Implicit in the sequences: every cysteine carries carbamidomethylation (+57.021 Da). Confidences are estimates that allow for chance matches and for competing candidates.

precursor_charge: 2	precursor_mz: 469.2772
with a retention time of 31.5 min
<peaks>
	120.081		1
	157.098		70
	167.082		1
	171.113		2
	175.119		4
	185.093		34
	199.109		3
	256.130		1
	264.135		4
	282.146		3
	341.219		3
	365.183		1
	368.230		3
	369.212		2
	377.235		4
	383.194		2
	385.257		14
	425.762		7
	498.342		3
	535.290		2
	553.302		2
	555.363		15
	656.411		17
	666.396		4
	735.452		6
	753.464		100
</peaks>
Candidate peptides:
#1 SPPTGIPLR, probability 0.99
Mods: none; Calculated monoisotopic mass: 936.5393 Da; Source protein: ATPase PAAT (PAAT, Q9H8K7); Protein positions: 424-432
Fragment ions:
a2 157.098
b2-H2O 167.082
int GI 171.113
y1 175.119
b2 185.093
int PT 199.109
int PTG 256.130
b3-H2O 264.135
b3 282.146
b4-H2O 365.183
y3-NH3 368.230
int PTGI 369.212
y7++ 377.235
b4 383.194
y3 385.257
y8++ 425.762
y4 498.342
b6-H2O 535.290
b6 553.302
y5 555.363
y6 656.411
y7-H2O 735.452
y7 753.464

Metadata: Species of origin: Homo sapiens. Fragmentation mode: HCD.